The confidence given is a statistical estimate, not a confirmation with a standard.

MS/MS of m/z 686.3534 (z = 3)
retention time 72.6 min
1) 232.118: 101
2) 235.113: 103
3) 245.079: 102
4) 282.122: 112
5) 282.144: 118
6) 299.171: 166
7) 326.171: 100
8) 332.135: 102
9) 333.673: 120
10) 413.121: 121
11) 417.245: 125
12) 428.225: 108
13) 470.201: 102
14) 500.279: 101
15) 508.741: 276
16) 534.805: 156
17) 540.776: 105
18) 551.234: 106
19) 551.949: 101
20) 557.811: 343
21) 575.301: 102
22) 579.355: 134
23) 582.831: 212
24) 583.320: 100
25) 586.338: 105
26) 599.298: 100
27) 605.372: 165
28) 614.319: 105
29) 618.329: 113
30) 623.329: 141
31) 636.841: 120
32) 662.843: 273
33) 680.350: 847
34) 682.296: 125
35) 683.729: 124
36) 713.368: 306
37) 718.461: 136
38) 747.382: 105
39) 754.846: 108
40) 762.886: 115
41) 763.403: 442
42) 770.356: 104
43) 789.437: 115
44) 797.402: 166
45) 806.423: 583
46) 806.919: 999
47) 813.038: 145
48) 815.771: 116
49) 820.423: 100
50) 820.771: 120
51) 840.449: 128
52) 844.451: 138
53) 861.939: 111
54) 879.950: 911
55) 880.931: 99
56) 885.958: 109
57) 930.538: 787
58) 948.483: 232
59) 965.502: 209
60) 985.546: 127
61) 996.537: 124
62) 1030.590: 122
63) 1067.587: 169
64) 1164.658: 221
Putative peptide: QGIFSVTC(+57.02)PHPDIFLVAR 0.99
Mods: carbamidomethylation on C8
Theoretical neutral mass: 2056.0564 Da
Precursor error: -8.8 ppm
Matched intensity: 52%
Protein match: Dedicator of cytokinesis protein 9 (DOCK9, Q9BZ29)
Protein positions: 461-478
Measured neutral mass: 2056.038 Da
Residues the ladder does not order: Q1-I3, S5-V6, F14-R18
Peak identities: b3-NH3 (282.144), b3 (299.171), PDI internal (326.171), y7^2+ (417.245), b4-H2O (428.225), y10^2+ (582.831), y5 (605.372), b6-H2O (614.319), y11^2+ (662.843), parent-H2O^3+ (680.350), y12^2+ (713.368), y6 (718.461), y14-H2O^2+ (797.402), y14^2+ (806.423), y14^2+ isotope (806.919), y15^2+ (879.950), y8 (930.538), y9 (1067.587), y10 (1164.658)

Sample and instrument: The sample was sourced from Homo sapiens. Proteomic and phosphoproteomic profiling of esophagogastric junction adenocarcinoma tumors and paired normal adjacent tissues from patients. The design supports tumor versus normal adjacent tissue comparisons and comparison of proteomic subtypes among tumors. Sample details: material: esophagogastric junction tissue. Proteins were proteolysed with trypsin. Note that the instrument was autoflex.